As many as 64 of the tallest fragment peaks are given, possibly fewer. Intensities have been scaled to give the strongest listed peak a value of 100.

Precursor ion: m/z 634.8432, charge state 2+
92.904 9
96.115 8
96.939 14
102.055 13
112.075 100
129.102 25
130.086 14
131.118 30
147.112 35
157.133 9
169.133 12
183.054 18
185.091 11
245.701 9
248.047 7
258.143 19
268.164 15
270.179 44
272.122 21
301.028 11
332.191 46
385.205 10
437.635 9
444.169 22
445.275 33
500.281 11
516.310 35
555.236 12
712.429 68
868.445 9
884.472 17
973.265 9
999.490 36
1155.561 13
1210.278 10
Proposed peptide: AEALLHETGLSK
Match confidence: probable, 90%
Mods: none
Chemical formula: C55H93N15O19
Share of listed intensity explained: 18%
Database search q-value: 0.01
Protein: Oxygen sensor histidine kinase NreB (NITMOv2_2706, A0A0K2GES5)
Taxon: Nitrospira moscoviensis
Stretches of unproven order: A1-A3, L5-S11
Assigned peaks:
102.06,immonium E
129.10,y1-H2O
130.09,y1-NH3
147.11,y1
272.12,b3
385.21,b4
884.47,y8

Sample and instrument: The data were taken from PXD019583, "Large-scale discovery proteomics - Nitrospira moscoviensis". The sample derives from Nitrospira moscoviensis. The sample: run type: fraction series; strain: M-1; genome: NZ_CP011801.1; material: cells; medium: NOB mineral salts medium with nitrite; setting: membrane bioreactor, steady state; extract: soluble protein fraction, high pH reversed-phase fractionated; fraction: high pH fraction 2. Proteins were cut into peptides with trypsin. Acquisition was done on Q Exactive.